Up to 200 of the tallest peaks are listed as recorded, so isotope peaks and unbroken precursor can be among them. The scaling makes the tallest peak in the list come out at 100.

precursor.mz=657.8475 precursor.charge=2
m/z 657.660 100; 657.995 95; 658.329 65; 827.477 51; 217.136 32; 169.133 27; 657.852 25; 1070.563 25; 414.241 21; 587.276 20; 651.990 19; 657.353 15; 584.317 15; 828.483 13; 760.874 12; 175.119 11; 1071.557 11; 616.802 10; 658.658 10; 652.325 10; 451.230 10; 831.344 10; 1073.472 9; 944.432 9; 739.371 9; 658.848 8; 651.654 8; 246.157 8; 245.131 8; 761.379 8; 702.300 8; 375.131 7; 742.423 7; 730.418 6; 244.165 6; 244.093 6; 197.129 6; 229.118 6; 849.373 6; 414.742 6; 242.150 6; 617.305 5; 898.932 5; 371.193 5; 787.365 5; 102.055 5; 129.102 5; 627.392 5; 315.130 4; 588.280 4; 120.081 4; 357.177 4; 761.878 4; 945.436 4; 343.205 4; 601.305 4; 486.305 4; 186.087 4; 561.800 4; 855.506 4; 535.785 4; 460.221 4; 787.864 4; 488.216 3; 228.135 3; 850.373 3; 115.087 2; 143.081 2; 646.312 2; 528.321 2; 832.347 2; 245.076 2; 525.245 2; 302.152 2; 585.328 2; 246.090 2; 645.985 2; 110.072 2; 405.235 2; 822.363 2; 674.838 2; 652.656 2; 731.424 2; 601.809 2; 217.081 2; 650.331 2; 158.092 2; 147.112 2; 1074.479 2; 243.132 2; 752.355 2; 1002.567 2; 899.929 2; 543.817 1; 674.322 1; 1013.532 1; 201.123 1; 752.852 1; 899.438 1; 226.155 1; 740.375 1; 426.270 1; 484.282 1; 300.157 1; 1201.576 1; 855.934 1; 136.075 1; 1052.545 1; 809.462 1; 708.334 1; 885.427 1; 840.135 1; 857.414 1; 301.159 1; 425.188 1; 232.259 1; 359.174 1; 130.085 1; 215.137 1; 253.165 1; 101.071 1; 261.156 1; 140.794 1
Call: LMGGEPPFGGKPK (confidence 0.99)
PTMs: none
Elemental formula: C60H95N15O16S
Error: +0.2 ppm
Matched intensity: 27%
Cleavages seen: 9 of 12
Protein: RNA-binding protein lark (NEZAVI_LOCUS15003, A0A9P0MWU7)
Order not fixed by the main ion series: P7-F8, G9-K11
Explained peaks: E immonium = 102.055 | F immonium = 120.081 | y1-H2O = 129.102 | y1-NH3 = 130.085 | y1 = 147.112 | a2 = 217.136 | y2-H2O = 226.155 | int GGE = 244.093 | y2 = 244.165 | b2 = 245.131 | int MGG = 246.090 | b3 = 302.152 | b4 = 359.174 | int MGGE = 375.131 | y8^2+ = 414.241 | y8^2+ 13C = 414.742 | a5 = 460.221 | y5 = 486.305 | b5 = 488.216 | y11^2+ = 535.785 | int PPFGGK = 584.317 | y12^2+ = 601.305 | y12^2+ 13C = 601.809 | y7 = 730.418 | y7 13C = 731.424 | y8 = 827.477 | y8 13C = 828.483 | y10 = 1013.532 | y11-H2O = 1052.545 | y11 = 1070.563 | y11 13C = 1071.557

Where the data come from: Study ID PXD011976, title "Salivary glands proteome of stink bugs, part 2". Sampled organism(s): Nezara viridula. Conditions of this sample: material: salivary glands; sex and stage: mature female; extract: soluble protein extract, trypsin digest. Digestion enzyme: trypsin. The mass spectrometer used for acquisition was Q Exactive Plus.